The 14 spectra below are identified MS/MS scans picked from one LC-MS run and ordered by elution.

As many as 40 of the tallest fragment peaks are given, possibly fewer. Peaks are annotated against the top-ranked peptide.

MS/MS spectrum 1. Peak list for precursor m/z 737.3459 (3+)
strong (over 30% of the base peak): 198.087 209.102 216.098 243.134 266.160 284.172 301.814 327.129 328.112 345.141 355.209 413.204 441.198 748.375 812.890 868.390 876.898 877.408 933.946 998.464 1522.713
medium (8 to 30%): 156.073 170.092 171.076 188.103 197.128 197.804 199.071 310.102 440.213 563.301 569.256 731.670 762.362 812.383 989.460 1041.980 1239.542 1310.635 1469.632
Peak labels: a2 188.103, b2-H2O 198.087, b2-NH3 199.071, internal AH 209.102, b2 216.098, internal EI 243.134, y2-H2O 266.160, y2 284.172, b3-H2O 327.129, b3-NH3 328.112, b3 345.141, y3 355.209, b4-H2O 440.213, b4-NH3 441.198, y5 563.301, b5-H2O 569.256, precursor-NH3³⁺ 731.670, y14²⁺ 812.383, y15-NH3²⁺ 868.390, y15²⁺ 876.898, y17-NH3²⁺ 989.460, y11 1310.635, y13 1522.713
ID: QSEIETPDRYNEGQAHAHK (99%)
Formula: C92H140N30O34
Calculated monoisotopic mass: 2209.0148 Da
Order taken from the database: Q1-S2, P7-D8, R9-Q14, A15-H16, H18-K19

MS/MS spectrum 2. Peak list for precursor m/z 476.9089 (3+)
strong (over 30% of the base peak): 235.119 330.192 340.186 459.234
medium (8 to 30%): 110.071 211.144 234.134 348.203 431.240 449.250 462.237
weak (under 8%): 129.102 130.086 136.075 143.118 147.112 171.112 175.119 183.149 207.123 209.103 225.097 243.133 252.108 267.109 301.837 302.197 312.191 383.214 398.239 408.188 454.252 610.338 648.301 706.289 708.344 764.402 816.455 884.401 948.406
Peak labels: immonium H 110.071, immonium Y 136.075, y1 175.119, b2 252.108, y3 383.214, y4 454.252, y6 610.338, b6 706.289
ID: HNYYAGLGVAHAR (90%)
Formula: C64H93N21O17
Calculated monoisotopic mass: 1427.7058 Da
Order taken from the database: H1-N2, Y3-G6, G8-V9, H11-A12

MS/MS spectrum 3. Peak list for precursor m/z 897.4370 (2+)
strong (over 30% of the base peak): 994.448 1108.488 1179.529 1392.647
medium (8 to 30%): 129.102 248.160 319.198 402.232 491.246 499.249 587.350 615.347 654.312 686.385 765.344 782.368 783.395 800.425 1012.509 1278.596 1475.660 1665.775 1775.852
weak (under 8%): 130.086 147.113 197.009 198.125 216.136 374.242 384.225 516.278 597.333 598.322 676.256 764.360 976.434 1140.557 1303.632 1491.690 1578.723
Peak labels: y1-H2O 129.102, y1-NH3 130.086, y1 147.113, b2-H2O 198.125, b2 216.136, y2 248.160, y3 319.198, a4 374.242, b4-H2O 384.225, b4 402.232, y5 491.246, b5-NH3 499.249, b5 516.278, a6 587.350, b6-H2O 597.333, b6-NH3 598.322, b6 615.347, y6 654.312, internal PDQYGD 676.256, b7 686.385, y7-H2O 764.360, y7-NH3 765.344, y7 782.368, b8-NH3 783.395, b8 800.425, y9-H2O 976.434, y9 994.448, b10 1012.509, y10 1108.488, b11 1140.557, y11 1179.529, y12 1278.596, b12 1303.632, y13 1392.647, b14 1475.660, y14 1491.690, y15 1578.723, y16 1665.775
ID: KSSVNVANPDQYGDATK (99%)
Formula: C75H120N22O29
Calculated monoisotopic mass: 1792.8592 Da
Order taken from the database: P9-D10, G13-D14

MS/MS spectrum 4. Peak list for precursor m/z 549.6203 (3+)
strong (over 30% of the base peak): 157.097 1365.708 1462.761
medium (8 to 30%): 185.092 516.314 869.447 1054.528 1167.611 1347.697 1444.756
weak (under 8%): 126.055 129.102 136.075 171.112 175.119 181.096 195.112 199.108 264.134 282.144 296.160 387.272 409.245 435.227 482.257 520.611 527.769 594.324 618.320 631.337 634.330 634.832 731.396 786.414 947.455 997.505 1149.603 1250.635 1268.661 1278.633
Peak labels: a2 157.097, internal LG 171.112, y1 175.119, internal PT-H2O 181.096, b2 185.092, internal PP 195.112, internal PT 199.108, b3-H2O 264.134, b3 282.144, internal PPT 296.160, y3 387.272, internal PPTL 409.245, y7²⁺ 435.227, y4 516.314, y14³⁺ 520.611, y9²⁺ 527.769, internal PPTLGQ 594.324, y5 631.337, internal PTLGQH 634.330, y11²⁺ 634.832, y7 869.447, y8 997.505, y9 1054.528, y10-H2O 1149.603, y10 1167.611, y11 1268.661, y12-H2O 1347.697, y12 1365.708, y13-H2O 1444.756, y13 1462.761
ID: SPPPTLGQHTDEVLR (99%)
Formula: C71H115N21O24
Calculated monoisotopic mass: 1645.8424 Da
Order taken from the database: H9-T10, V13-L14

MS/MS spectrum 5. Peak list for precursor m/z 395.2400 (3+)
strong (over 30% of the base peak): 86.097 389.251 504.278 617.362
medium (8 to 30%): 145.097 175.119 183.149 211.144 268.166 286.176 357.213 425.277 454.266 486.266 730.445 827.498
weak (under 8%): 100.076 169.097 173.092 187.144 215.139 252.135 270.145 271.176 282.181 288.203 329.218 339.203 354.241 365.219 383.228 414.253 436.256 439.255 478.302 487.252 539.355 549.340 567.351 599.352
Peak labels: immonium L/I 86.097, a2 145.097, internal AP 169.097, b2 173.092, y1 175.119, internal PL-CO 183.149, internal TL-CO 187.144, internal PL 211.144, internal TL 215.139, b3-H2O 268.166, y2-NH3 271.176, internal LAP 282.181, b3 286.176, y2 288.203, a4 329.218, b4-H2O 339.203, b4 357.213, internal TLAP 383.228, y3 389.251, y7²⁺ 414.253, b5-H2O 436.256, internal PLID 439.255, b5 454.266, y4-H2O 486.266, y4-NH3 487.252, y4 504.278, a6 539.355, b6-H2O 549.340, b6 567.351, y5-H2O 599.352, y5 617.362, y6 730.445, y7 827.498
ID: ATLAPLIDTIR (99%)
Formula: C53H94N14O16
Calculated monoisotopic mass: 1182.6972 Da
Order taken from the database: A1-T2

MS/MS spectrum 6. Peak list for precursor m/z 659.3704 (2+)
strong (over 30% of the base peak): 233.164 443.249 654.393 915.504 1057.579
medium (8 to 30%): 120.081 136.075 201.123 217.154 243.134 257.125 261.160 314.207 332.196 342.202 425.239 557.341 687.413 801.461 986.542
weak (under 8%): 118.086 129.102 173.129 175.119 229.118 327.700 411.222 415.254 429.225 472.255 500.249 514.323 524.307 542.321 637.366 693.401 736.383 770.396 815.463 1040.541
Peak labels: immonium F 120.081, y1 175.119, a2 233.164, internal AAN 257.125, b2 261.160, y6²⁺ 327.700, b3 332.196, b5-NH3 500.249, y5 557.341, y6-NH3 637.366, y6 654.393, y7 801.461, y8 915.504, y9 986.542, y10 1057.579
ID: FIAANFPPITAR (99%)
Formula: C63H96N16O15
Calculated monoisotopic mass: 1316.7241 Da
Order taken from the database: F1-I2, P8-A11

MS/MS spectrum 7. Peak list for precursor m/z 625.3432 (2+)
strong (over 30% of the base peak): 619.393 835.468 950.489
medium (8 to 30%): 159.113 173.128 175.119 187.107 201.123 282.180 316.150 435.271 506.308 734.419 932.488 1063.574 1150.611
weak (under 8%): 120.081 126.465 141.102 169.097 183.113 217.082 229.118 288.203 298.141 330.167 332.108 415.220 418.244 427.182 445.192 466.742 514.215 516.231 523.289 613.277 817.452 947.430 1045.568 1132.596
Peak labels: immonium F 120.081, a2 159.113, b2-H2O 169.097, internal SI-CO 173.128, y1 175.119, internal SI-H2O 183.113, b2 187.107, internal SI 201.123, internal DT 217.082, internal ID 229.118, b3-H2O 282.180, y2 288.203, internal SID-H2O 298.141, internal SID 316.150, internal IDT 330.167, internal DTD 332.108, b4 415.220, y3 435.271, internal IDTD 445.192, y8-H2O²⁺ 466.742, y4 506.308, y9-H2O²⁺ 523.289, b6-H2O 613.277, y5 619.393, y6 734.419, y7-H2O 817.452, y7 835.468, y8-H2O 932.488, y8 950.489, y9-H2O 1045.568, y9 1063.574, y10-H2O 1132.596, y10 1150.611
ID: VSIDTDLAFIR (99%)
Formula: C56H92N14O18
Calculated monoisotopic mass: 1248.6714 Da
Order taken from the database: none

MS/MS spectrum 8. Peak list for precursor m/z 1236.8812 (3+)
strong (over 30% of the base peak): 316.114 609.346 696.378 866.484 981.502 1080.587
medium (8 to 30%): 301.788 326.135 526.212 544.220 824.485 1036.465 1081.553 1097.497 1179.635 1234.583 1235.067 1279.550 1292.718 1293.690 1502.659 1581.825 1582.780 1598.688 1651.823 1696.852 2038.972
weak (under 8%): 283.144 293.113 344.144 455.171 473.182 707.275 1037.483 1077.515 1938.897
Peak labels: internal DEA 316.114, b3-H2O 326.135, b3 344.144, b4-H2O 455.171, b4 473.182, b5-H2O 526.212, b5 544.220, y5 609.346, y6 696.378, b6 707.275, y8 866.484, y9 981.502, y10 1080.587, y11 1179.635, y12 1292.718, y15 1581.825, y16 1696.852, y19 2038.972
ID: EVDEAYFSGDEPDSEVQDDSSDLVVDGISPSHIR (90%)
Formula: C156H234N40O65
Calculated monoisotopic mass: 3707.6235 Da
Order taken from the database: E1-D3, F7-E15, V16-D18, S20-D22, G27-I28, P30-R34

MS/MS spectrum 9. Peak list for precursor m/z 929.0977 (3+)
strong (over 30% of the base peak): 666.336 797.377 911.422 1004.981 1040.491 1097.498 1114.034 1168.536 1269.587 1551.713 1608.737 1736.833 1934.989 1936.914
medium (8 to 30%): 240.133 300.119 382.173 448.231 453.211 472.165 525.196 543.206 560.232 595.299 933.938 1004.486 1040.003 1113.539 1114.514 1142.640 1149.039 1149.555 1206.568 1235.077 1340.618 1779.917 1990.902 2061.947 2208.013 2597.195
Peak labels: b3-H2O 300.119, y3 448.231, b5-NH3 472.165, b6-NH3 543.206, b6 560.232, y4 595.299, y5 666.336, y6 797.377, y7 911.422, y18²⁺ 1004.486, y19²⁺ 1040.003, y8 1097.498, y20²⁺ 1113.539, y21²⁺ 1149.039, y9 1168.536, y10 1269.587, y11 1340.618, y13 1551.713, y14 1608.737, y15 1736.833, y17 1936.914, y18-NH3 1990.902, y19-NH3 2061.947, y24 2597.195
ID: TSEGNAFAAAEKGPNATAWNMAFSWR (99%)
Formula: C123H177N35O38S
Calculated monoisotopic mass: 2784.2714 Da
Order taken from the database: T1-S2, E3-N5, A10-E11, P14-N15, S24-R26

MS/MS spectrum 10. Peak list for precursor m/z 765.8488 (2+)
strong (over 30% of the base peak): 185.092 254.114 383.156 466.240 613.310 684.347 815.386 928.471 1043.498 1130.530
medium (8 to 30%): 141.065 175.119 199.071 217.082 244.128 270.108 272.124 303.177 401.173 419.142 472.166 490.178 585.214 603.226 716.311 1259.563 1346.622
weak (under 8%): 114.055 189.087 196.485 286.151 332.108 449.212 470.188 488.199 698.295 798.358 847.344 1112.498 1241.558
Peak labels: b1 114.055, y1 175.119, b2 185.092, internal SE-CO 189.087, internal SE-H2O 199.071, internal SE 217.082, a3 244.128, b3-H2O 254.114, b3 272.124, y2-NH3 286.151, y2 303.177, internal ESD 332.108, b4-H2O 383.156, internal SESD 419.142, y3-NH3 449.212, y3 466.240, b5-H2O 470.188, b5 488.199, b6-H2O 585.214, b6 603.226, y4 613.310, y5 684.347, b7-H2O 698.295, b7 716.311, y6-NH3 798.358, y6 815.386, b8 847.344, y7 928.471, y8 1043.498, y9 1130.530, y10-H2O 1241.558, y10 1259.563
ID: (+42.01)-AASESDLMAFYQR (99%)
Formula: C66H99N17O23S
Calculated monoisotopic mass: 1529.6820 Da
Order taken from the database: none

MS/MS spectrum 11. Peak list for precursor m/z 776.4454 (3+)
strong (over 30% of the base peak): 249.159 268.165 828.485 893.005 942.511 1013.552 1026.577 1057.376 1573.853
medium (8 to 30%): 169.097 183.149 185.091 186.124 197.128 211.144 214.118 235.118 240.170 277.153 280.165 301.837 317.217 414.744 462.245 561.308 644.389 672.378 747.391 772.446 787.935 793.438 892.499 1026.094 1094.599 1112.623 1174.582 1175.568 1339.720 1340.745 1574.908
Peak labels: internal LP-CO 183.149, internal PS 185.091, internal LP 211.144, internal PH 235.118, a2 249.159, internal LPG 268.165, b2 277.153, y3 317.217, y8²⁺ 414.744, internal LPHN 462.245, internal PHNIV 561.308, y6 644.389, internal PLPHNI 672.378, y8 828.485, y17²⁺ 892.499, y9 942.511, y10 1013.552, y20²⁺ 1026.094, y11-H2O 1094.599, y11 1112.623, y15 1573.853
ID: YLPGIPLPHNIVANPSLVDAVK (90%)
Formula: C109H175N27O29
Calculated monoisotopic mass: 2326.3049 Da
Order taken from the database: Y1-L2, P3-I5, P6-L7, P8-I11, P15-S16, L17-D19, A20-K22

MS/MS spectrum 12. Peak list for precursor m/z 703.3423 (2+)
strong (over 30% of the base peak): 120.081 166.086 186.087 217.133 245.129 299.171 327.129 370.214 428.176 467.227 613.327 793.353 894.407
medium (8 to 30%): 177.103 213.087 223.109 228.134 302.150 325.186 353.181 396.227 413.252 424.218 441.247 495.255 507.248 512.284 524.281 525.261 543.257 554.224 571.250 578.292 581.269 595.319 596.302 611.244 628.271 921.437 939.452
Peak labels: immonium F 120.081, y1 166.086, b2 186.087, internal PD 213.087, internal PF-CO 217.133, y2 223.109, internal NL 228.134, internal PF 245.129, b3 299.171, internal PFG 302.150, internal PDN 327.129, b4-NH3 353.181, b4 370.214, a5 413.252, b5-NH3 424.218, internal TPDN 428.176, b5 441.247, y4 467.227, b6-NH3 495.255, b6 512.284, internal PDNPF 571.250, y5 581.269, b7-H2O 595.319, b7-NH3 596.302, b7 613.327, internal PDNPFG 628.271, y7 793.353, y8 894.407, b10-H2O 921.437, b10 939.452
ID: ANLAAATPDNPFGF (98%)
Formula: C64H92N16O20
Calculated monoisotopic mass: 1404.6674 Da
Order taken from the database: A1-N2, P8-D9, P11-F12

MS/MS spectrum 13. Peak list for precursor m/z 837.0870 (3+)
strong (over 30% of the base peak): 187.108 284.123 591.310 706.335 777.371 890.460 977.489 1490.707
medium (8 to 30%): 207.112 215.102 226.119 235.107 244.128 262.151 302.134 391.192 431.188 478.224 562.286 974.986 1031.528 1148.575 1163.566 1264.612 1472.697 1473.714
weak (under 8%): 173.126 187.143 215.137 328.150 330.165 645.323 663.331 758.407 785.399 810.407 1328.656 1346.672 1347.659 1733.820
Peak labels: a2 187.108, internal LT-CO 187.143, internal SF-CO 207.112, b2 215.102, internal LT 215.137, internal SF 235.107, internal DK 244.128, y2 262.151, b3-H2O 284.123, b3 302.134, internal PET 328.150, internal TLD 330.165, y3 391.192, b4-H2O 431.188, y4 478.224, b5 562.286, y5 591.310, b6-H2O 645.323, b6 663.331, y6 706.335, b7-H2O 758.407, y7 777.371, b14²⁺ 810.407, y8 890.460, y9 977.489, y10 1163.566, y11 1264.612, b12 1346.672, y13-H2O 1472.697, y13 1490.707, y15 1733.820
ID: DVSFLTLDKPETWSLADLSESR (99%)
Formula: C111H173N27O39
Calculated monoisotopic mass: 2508.2384 Da
Order taken from the database: D1-V2, F4-L5, D8-K9, P10-E11, S21-R22

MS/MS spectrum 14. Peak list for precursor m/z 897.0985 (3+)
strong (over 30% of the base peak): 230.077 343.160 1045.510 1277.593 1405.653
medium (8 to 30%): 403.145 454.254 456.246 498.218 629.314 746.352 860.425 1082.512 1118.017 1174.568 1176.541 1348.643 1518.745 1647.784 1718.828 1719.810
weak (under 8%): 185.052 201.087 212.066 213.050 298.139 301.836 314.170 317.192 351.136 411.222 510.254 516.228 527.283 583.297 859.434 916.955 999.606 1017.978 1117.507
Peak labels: internal AE 201.087, b2-H2O 212.066, b2-NH3 213.050, b2 230.077, internal LAE 314.170, y3 317.192, b3 343.160, internal AEDS 403.145, y4 454.254, b4 456.246, b5-NH3 510.254, b5 527.283, y5 583.297, y6 746.352, y7 859.434, y9 1045.510, y21²⁺ 1117.507, y10 1176.541, y11 1277.593, y12 1348.643, y13 1405.653, y14 1518.745, y15 1647.784, y16 1718.828
ID: DNLLAEDSIAELGATMGEIYEHAAR (99%)
Formula: C114H181N31O42S
Calculated monoisotopic mass: 2688.2701 Da
Order taken from the database: D1-N2, E6-I9, G17-E18, A23-R25

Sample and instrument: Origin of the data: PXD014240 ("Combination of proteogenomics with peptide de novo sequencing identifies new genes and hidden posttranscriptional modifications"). The sample was taken from Sordaria macrospora. Experimental condition: strain: R19027 (wild type); genotype: wild type; genome: PRJNA391581; material: mycelium; time: 7 days; medium: BMM liquid medium; method: trypsin digestion, pH 8. The protease used was trypsin.